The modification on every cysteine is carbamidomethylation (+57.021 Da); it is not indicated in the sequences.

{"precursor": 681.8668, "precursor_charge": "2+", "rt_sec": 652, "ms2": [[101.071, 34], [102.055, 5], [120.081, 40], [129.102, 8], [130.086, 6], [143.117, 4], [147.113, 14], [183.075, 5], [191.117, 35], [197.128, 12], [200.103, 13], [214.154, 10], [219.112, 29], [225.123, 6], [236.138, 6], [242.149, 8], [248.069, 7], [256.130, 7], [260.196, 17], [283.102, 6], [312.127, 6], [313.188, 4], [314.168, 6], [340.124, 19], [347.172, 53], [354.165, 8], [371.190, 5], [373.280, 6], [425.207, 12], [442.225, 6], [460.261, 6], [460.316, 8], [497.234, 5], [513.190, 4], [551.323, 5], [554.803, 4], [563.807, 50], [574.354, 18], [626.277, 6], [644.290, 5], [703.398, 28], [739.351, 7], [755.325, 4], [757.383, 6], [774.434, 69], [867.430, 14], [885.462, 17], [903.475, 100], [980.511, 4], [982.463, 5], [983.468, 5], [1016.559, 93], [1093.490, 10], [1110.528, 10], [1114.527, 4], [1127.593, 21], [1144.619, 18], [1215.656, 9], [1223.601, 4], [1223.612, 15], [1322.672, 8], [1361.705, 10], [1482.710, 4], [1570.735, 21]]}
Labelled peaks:
m/z 147.113: y1
m/z 260.196: y2
m/z 373.280: y3
m/z 460.316: y4
m/z 574.354: y5
m/z 703.398: y6
m/z 774.434: y7
m/z 903.475: y8
m/z 1016.559: y9
m/z 1144.619: y10
m/z 1215.656: y11
m/z 219.112: b2
m/z 347.172: b3
m/z 129.102: y1-18
m/z 130.086: y1-17
m/z 885.462: y8-18
m/z 1127.593: y10-17
m/z 563.807: y10-18^2
m/z 191.117: a2
m/z 200.103: AQ internal
m/z 214.154: QL-28 internal
m/z 242.149: QL internal
m/z 313.188: AQL internal
m/z 314.168: LEA internal
m/z 371.190: QLE internal
m/z 101.071: imm Q
m/z 102.055: imm E
m/z 120.081: imm F
Putative IDs:
#1 FAQLEAENSILK | 0.99
Mods: none; Monoisotopic mass: 1361.7191 Da; Error: -0.0 ppm; Explained intensity: 73%; Cleavages seen: 11 of 11; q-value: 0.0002; Precursor neutral mass: 1361.719 Da; Stretches of unproven order: none

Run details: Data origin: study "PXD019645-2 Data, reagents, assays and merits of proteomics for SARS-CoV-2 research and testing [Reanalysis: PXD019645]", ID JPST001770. Digestion: trypsin. The instrument in this experiment was Orbitrap Fusion Lumos.